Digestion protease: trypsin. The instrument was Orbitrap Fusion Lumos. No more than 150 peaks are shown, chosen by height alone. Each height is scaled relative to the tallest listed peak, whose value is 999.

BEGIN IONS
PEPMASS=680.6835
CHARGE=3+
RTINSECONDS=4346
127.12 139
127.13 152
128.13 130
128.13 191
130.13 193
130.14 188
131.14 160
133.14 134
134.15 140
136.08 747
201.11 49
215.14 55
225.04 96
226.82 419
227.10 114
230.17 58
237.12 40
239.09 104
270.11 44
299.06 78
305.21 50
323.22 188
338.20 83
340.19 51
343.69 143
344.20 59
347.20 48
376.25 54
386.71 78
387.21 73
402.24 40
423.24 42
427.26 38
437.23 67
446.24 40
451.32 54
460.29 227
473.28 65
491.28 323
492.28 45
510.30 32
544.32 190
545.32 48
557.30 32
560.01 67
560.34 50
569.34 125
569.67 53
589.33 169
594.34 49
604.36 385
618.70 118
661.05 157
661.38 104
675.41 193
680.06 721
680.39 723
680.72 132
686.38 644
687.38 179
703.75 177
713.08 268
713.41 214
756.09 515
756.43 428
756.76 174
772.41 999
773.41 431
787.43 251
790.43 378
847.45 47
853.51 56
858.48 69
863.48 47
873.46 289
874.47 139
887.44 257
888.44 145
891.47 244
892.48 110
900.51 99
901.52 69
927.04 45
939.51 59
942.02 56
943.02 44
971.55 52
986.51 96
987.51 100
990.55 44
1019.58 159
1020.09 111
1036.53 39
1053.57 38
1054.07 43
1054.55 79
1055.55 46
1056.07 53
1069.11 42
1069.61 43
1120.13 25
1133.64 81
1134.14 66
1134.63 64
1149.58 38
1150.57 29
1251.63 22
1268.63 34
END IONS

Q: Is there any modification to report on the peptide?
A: Yes; a TMTpro tag on the N-terminus.

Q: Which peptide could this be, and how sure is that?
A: [+304.2071]-ADLADTYVDPMAAQVR (high, 99%)

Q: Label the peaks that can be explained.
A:
* 127.12 = reporter ion
* 127.13 = reporter ion
* 128.13 = reporter ion
* 128.13 = reporter ion
* 130.13 = reporter ion
* 130.14 = reporter ion
* 131.14 = reporter ion
* 133.14 = reporter ion
* 134.15 = reporter ion
* 136.08 = immonium Y
* 305.21 = intact tag
* 376.25 = b1
* 386.71 = y7^2+
* 387.21 = y7^2+ isotope
* 402.24 = y3
* 473.28 = y4
* 491.28 = b2
* 492.28 = b2 isotope
* 544.32 = y5
* 545.32 = y5 isotope
* 604.36 = b3
* 772.41 = y7
* 773.41 = y7 isotope
* 790.43 = b5
* 863.48 = a6
* 873.46 = b6-H2O
* 874.47 = b6-H2O isotope
* 887.44 = y8
* 888.44 = y8 isotope
* 891.47 = b6
* 892.48 = b6 isotope
* 986.51 = y9
* 987.51 = y9 isotope
* 1036.53 = b7-H2O
* 1149.58 = y10
* 1150.57 = y10 isotope
* 1268.63 = b9

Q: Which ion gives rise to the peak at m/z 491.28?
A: m/z 491.28 = b2; the first 2 residues (AD), charge 1+.

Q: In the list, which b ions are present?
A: b1, b2, b3, b5, b6 and b9.

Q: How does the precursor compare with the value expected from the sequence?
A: The theoretical m/z is 680.6846, which gives an error of -1.5 ppm.

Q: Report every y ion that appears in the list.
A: y3, y4, y5, y7, y8, y9 and y10.